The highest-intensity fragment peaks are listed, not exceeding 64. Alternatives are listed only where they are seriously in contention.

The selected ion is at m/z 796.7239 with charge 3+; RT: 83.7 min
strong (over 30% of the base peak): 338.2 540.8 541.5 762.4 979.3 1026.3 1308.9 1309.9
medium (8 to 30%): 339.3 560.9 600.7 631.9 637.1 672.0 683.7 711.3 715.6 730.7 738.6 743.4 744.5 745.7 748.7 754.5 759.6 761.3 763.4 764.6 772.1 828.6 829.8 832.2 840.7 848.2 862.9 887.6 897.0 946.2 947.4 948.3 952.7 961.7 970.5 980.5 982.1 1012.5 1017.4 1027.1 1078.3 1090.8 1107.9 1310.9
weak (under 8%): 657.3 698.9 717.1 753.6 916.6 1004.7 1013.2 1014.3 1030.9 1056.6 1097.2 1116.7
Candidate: FAFDVERGTGIDGREGLTEYR
Match confidence: firm
Could also be: none in contention
Formula: C104H158N30O35
Theoretical neutral mass: 2387.1506 Da
Bonds covered: 9 of 20
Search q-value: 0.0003
Protein: Cobyrinate a,c-diamide synthase (cbiA, A0A384L560)
Taxon: Haloferax volcanii
Measured neutral mass: 2387.150 Da
Residues whose order the peaks leave open: F1-F3, V5-E6, G8-G10, I11-E15, G16-T18
Fragment matches: 338.2: y2; 540.8: b10^2; 560.9: y15^3; 637.1: y17^3; 683.7: y12^2 or b13^2; 738.6: y6; 753.6: y14-H2O^2; 762.4: y14^2; 840.7: y15^2; 952.7: b18-H2O^2; 961.7: b18^2; 1012.5: y18^2; 1026.3: b19^2; 1107.9: b20^2; 1308.9: y11 or b12

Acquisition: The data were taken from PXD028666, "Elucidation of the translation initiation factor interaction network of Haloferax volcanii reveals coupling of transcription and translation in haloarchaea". The biological material was derived from Haloferax volcanii. The sample: material: cytoplasmic extract, nickel affinity eluate; extract: His6-tag co-affinity isolation, tryptic digest. The enzyme used for digestion was trypsin. Setup: LTQ Orbitrap Velos, CID. The fragment scans are low resolution (about ±0.5 m/z).